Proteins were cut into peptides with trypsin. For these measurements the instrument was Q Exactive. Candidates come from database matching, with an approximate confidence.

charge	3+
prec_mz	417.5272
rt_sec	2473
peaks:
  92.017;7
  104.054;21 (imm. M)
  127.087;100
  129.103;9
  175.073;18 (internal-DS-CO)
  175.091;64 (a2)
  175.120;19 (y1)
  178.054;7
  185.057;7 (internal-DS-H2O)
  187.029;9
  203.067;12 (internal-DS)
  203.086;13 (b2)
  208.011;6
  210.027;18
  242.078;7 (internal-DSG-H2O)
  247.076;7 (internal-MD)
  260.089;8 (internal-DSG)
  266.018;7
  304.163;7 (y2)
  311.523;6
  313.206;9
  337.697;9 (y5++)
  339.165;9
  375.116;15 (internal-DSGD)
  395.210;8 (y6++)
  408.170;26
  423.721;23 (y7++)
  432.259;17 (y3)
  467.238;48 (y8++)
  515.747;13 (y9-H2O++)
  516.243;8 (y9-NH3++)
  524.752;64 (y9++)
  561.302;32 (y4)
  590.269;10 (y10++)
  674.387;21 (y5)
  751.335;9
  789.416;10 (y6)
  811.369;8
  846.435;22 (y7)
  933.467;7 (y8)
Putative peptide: AMDSGDIEKER
How sure: near certain
Explained intensity: 68% | Bond coverage: 10 of 10 | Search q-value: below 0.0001 | Measured neutral mass: 1249.560 Da | Order not fixed by the main ion series: none